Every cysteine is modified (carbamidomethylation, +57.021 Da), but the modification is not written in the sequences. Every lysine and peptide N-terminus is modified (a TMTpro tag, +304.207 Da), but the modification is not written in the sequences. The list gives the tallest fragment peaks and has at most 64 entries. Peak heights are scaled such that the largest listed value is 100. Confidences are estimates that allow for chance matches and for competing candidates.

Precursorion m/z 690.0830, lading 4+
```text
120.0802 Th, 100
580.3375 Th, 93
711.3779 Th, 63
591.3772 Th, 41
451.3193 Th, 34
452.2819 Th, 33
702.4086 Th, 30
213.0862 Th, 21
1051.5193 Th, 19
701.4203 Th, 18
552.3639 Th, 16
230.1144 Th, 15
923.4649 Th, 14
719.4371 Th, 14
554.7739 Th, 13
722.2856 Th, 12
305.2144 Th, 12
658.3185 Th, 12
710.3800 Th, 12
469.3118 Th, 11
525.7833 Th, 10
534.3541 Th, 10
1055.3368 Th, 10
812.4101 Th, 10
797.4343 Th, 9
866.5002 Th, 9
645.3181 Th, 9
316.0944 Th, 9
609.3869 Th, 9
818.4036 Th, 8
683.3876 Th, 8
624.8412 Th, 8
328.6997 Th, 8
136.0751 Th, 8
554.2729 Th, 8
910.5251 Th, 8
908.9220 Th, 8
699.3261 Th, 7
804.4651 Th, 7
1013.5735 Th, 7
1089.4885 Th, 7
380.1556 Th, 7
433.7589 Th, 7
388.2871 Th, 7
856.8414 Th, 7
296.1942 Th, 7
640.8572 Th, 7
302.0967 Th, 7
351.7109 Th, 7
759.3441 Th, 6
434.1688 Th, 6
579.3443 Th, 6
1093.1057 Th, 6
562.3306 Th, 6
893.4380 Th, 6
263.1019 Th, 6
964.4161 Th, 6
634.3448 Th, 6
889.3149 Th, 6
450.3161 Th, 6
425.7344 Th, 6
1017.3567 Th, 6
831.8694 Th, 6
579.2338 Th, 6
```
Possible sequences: unassigned
Observed mass: 2756.303 Da

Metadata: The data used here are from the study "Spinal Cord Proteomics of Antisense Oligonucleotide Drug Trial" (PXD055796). The analysed material came from Homo sapiens. Protease used: trypsin. Instrument: Orbitrap Astral, HCD.